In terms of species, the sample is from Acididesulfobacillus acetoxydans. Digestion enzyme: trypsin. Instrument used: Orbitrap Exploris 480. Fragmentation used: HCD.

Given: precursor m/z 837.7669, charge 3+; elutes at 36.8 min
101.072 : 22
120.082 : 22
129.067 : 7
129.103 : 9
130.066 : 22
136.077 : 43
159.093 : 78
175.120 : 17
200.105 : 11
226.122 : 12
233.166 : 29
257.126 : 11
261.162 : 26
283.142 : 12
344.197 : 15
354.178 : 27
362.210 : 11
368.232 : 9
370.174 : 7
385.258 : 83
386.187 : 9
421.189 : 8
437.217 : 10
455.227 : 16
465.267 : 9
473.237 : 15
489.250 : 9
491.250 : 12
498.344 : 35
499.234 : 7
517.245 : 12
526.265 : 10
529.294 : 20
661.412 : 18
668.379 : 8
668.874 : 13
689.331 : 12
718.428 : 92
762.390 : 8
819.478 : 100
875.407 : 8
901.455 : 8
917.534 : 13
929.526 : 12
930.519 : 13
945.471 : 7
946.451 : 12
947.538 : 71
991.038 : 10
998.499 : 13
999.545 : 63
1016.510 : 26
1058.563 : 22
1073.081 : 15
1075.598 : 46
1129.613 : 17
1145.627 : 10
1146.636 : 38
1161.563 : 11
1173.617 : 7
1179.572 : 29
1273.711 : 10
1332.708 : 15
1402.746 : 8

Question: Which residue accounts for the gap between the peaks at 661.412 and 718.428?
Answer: Peak-to-peak difference 57.016; matches glycine (G), residue mass 57.021.

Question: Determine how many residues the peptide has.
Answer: Peptide length = 21 residues.

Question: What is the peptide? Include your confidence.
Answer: FLTEPQQTAYWAQQTGYLPIR [0.99]

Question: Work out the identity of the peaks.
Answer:
101.072,immonium Q
120.082,immonium F
136.077,immonium Y
159.093,immonium W
175.120,y1
200.105,internal AQ
226.122,internal PQ
233.166,a2
257.126,internal QQ
261.162,b2
344.197,b3-H2O
354.178,internal PQQ
362.210,b3
368.232,y3-NH3
385.258,y3
386.187,internal WAQ
421.189,internal AYW
455.227,internal PQQT
465.267,y8-H2O++
473.237,b4-H2O
491.250,b4
498.344,y4
526.265,internal PQQTA
529.294,y9-H2O++
661.412,y5
689.331,internal PQQTAY
718.428,y6
819.478,y7
929.526,y8-H2O
930.519,y8-NH3
945.471,b8
947.538,y8
998.499,b9-H2O
1016.510,b9
1058.563,y9-NH3
1075.598,y9
1129.613,y10-NH3
1146.636,y10
1161.563,b10-H2O
1173.617,y20-H2O++
1179.572,b10
1332.708,y11

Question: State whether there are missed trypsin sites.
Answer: No missed sites.

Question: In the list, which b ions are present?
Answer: b2, b3, b4, b8, b9 and b10.

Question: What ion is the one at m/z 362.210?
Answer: m/z 362.210 = b3; the first 3 residues (FLT), charge 1+.

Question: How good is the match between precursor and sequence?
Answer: Using the theoretical m/z of 837.7604, one obtains an error of +7.7 ppm.